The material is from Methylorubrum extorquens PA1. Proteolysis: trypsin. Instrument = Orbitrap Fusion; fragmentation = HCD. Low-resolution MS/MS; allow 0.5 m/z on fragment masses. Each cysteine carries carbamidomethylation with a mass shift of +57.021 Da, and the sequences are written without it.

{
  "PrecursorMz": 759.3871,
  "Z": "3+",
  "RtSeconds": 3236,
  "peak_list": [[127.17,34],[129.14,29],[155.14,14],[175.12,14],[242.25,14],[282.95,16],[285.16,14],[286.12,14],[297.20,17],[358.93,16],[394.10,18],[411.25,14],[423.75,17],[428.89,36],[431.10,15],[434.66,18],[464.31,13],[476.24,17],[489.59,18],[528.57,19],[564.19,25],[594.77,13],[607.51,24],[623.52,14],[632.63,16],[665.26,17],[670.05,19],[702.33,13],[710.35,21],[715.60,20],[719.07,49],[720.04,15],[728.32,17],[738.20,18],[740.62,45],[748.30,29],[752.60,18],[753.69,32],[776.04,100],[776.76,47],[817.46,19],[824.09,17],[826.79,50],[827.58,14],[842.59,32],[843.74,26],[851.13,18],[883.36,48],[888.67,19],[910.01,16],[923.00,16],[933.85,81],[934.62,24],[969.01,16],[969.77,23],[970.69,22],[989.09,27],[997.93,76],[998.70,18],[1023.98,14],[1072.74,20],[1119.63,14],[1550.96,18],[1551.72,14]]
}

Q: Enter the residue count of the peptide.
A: It contains 23 residues.

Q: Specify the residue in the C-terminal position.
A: Arginine, i.e. R.

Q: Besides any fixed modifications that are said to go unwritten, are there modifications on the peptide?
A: Modifications to report: none.

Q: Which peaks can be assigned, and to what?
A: 175.12 is y1; 842.59 is y8; 1550.96 is y15; 776.04 is y15++; 826.79 is y16++; 883.36 is y17++; 933.85 is y18++; 969.01 is y19++; 997.93 is y20++; 740.62 is y22+++; 155.14 is b2; 282.95 is b3; 411.25 is b5; 476.24 is b11++; 728.32 is y7-NH3; 817.46 is y16-H2O++; 394.10 is b5-NH3; 127.17 is a2; 753.69 is precursor-H2O+++

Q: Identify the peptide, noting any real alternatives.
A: GPQGATLTPAGAHFQPAADELAR, very strong, 99%